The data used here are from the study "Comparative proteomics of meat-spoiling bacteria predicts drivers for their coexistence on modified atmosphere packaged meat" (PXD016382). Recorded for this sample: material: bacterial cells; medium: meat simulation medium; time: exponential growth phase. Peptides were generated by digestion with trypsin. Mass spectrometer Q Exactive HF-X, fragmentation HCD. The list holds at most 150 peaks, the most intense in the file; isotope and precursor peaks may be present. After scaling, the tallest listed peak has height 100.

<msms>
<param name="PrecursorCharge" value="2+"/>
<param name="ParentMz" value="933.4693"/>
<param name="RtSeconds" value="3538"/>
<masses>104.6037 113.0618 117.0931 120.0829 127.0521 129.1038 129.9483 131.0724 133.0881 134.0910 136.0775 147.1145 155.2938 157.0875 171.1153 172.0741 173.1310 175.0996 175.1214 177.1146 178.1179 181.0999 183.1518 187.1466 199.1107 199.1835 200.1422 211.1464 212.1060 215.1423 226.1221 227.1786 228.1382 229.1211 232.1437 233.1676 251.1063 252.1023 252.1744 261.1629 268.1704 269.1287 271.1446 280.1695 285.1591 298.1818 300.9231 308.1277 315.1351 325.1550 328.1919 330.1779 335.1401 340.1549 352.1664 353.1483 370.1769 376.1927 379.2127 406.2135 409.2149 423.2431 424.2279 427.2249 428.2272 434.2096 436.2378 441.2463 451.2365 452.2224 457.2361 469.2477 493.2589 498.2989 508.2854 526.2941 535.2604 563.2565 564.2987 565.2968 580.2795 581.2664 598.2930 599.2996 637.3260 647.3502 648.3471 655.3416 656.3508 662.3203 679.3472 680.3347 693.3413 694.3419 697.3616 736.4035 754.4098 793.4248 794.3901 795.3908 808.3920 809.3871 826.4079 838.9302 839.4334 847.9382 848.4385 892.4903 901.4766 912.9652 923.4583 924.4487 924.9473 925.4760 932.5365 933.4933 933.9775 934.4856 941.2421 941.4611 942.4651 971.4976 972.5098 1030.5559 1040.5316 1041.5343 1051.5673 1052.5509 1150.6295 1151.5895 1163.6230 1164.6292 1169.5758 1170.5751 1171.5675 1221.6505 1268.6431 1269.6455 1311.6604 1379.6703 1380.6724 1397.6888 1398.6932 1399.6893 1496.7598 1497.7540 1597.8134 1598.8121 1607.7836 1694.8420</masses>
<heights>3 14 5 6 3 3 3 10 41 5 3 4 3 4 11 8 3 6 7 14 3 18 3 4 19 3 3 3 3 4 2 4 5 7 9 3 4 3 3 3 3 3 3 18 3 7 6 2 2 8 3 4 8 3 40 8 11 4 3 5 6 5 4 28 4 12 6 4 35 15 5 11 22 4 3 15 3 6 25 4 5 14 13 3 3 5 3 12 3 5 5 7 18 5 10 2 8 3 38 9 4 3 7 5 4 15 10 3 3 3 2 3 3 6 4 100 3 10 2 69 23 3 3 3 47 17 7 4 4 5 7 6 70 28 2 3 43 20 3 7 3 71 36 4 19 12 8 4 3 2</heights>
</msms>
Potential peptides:
1. GNPTVEVEVFTEAGGFGR, 0.99
Modifications: none | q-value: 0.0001 | Neutral mass: 1864.924 Da | Residues whose order the peaks leave open: G1-N2
Peak labels:
| m/z | ion |
|---|---|
| 120.0829 | imm F |
| 171.1153 | internal-PT-CO |
| 172.0741 | b2 |
| 175.1214 | y1 |
| 181.0999 | internal-PT-H2O |
| 199.1107 | internal-PT |
| 212.1060 | internal-NP |
| 229.1211 | internal-VE |
| 232.1437 | y2 |
| 252.1023 | b3-NH3 |
| 269.1287 | b3 |
| 280.1695 | internal-PTV-H2O |
| 298.1818 | internal-PTV |
| 315.1351 | internal-EAGG |
| 328.1919 | internal-VEV |
| 352.1664 | b4-H2O |
| 353.1483 | b4-NH3 |
| 370.1769 | b4 |
| 376.1927 | internal-EVF |
| 379.2127 | y3 |
| 427.2249 | internal-PTVE |
| 428.2272 | internal-PTVE iso1 |
| 436.2378 | y4 |
| 451.2365 | b5-H2O |
| 452.2224 | b5-NH3 |
| 457.2361 | internal-VEVE |
| 469.2477 | b5 |
| 493.2589 | y5 |
| 526.2941 | internal-PTVEV |
| 564.2987 | y6 |
| 565.2968 | y6 iso1 |
| 580.2795 | b6-H2O |
| 581.2664 | b6-NH3 |
| 598.2930 | b6 |
| 599.2996 | b6 iso1 |
| 655.3416 | internal-PTVEVE |
| 656.3508 | internal-PTVEVE iso1 |
| 679.3472 | b7-H2O |
| 680.3347 | b7-NH3 |
| 693.3413 | y7 |
| 694.3419 | y7 iso1 |
| 697.3616 | b7 |
| 794.3901 | y8 |
| 795.3908 | y8 iso1 |
| 808.3920 | b8-H2O |
| 826.4079 | b8 |
| 838.9302 | y16-H2O^2 |
| 839.4334 | y16-H2O^2 iso1 |
| 847.9382 | y16^2 |
| 848.4385 | y16^2 iso1 |
| 923.4583 | y9-H2O |
| 925.4760 | b9 |
| 941.4611 | y9 |
| 942.4651 | y9 iso1 |
| 1040.5316 | y10 |
| 1041.5343 | y10 iso1 |
| 1169.5758 | y11 |
| 1170.5751 | y11 iso1 |
| 1268.6431 | y12 |
| 1269.6455 | y12 iso1 |
| 1379.6703 | y13-H2O |
| 1380.6724 | y13-H2O iso1 |
| 1397.6888 | y13 |
| 1398.6932 | y13 iso1 |
| 1399.6893 | y13 iso2 |
| 1496.7598 | y14 |
| 1497.7540 | y14 iso1 |
| 1597.8134 | y15 |
| 1598.8121 | y15 iso1 |